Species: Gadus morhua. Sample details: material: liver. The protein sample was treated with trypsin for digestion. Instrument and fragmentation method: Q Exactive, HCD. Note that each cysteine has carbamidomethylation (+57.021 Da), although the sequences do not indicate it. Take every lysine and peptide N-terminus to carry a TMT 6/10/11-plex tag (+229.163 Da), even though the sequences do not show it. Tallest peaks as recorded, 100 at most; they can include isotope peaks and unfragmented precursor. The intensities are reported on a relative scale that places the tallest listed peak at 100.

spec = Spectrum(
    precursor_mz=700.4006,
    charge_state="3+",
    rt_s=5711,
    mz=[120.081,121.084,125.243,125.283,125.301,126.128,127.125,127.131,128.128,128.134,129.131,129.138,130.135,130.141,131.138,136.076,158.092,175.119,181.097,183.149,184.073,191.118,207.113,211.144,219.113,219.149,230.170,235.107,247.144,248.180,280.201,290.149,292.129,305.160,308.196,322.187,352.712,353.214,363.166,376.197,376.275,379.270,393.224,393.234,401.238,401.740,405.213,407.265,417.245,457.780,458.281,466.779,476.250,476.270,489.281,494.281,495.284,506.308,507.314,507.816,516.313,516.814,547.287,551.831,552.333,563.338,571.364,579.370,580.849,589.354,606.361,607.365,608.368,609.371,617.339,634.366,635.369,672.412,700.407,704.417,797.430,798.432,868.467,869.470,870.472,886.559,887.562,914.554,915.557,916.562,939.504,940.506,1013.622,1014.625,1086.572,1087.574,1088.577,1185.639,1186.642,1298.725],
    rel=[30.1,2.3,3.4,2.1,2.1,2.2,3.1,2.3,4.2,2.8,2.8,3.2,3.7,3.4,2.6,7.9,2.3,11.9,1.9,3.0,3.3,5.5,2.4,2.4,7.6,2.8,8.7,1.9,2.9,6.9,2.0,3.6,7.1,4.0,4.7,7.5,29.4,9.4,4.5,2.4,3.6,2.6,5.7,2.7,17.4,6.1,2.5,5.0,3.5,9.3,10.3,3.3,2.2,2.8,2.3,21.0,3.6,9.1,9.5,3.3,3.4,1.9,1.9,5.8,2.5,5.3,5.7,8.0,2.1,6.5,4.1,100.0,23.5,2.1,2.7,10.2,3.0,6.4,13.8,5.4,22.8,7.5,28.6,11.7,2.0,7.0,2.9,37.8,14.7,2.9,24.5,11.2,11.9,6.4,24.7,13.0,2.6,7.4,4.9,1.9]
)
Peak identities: y1 +R 175.119, y2 +F 322.187, y3 +A 393.224, y4 +L 506.308, y5 +Q 634.366, y6 +Y 797.430, y7 +A 868.467, y8 +A 939.504, y9 +F 1086.572, y10 +V 1185.639, y11 +L 1298.725, b1 +Y 393.234, b2 +T 494.281, b3 +L 607.365, b4 +P 704.417, b6 +PL 914.554, b7 +V 1013.622, y1-NH3 158.092, y2-NH3 305.160, y3-NH3 376.197, y4-NH3 489.281, y5-NH3 617.339, b2-H2O 476.270, b3-H2O 589.354, a3 579.370, a6 886.559, internal-LP-CO 183.149, internal-FA-CO 191.118, internal-AY-CO 207.113, internal-LP 211.144, internal-FA 219.113, internal-VF-CO 219.149, internal-AY 235.107, internal-VF 247.144, internal-FAA 290.149, internal-YQ 292.129, internal-LPP 308.196, internal-AYQ 363.166, internal-YQL 405.213, internal-PPLV 407.265, internal-AYQL 476.250, imm. F 120.081, imm. Y 136.076, whole tag 230.170, tag reporter 126.128, tag reporter 127.125, tag reporter 127.131, tag reporter 128.128, tag reporter 128.134, tag reporter 129.131, tag reporter 129.138, tag reporter 130.135, tag reporter 130.141, tag reporter 131.138, imm. F 13C 121.084, b2 13C 495.284, b3 13C 608.368, b3 13C2 609.371, y5 13C 635.369, y6 13C 798.432, y7 13C 869.470, y7 13C2 870.472, a6 13C 887.562, b6 13C 915.557, b6 13C2 916.562, y8 13C 940.506, b7 13C 1014.625, y9 13C 1087.574, y9 13C2 1088.577, y10 13C 1186.642
Putative peptide: YTLPPLVFAAYQLAFR (99%)
Modifications: only the fixed ones | Molecular formula: C101[13C]4H156N21[15N]O23 | Precursor error: -0.9 ppm | Backbone bonds with an ion: 15 of 15 | Observed mass: 2098.180 Da | Residues the ladder does not order: none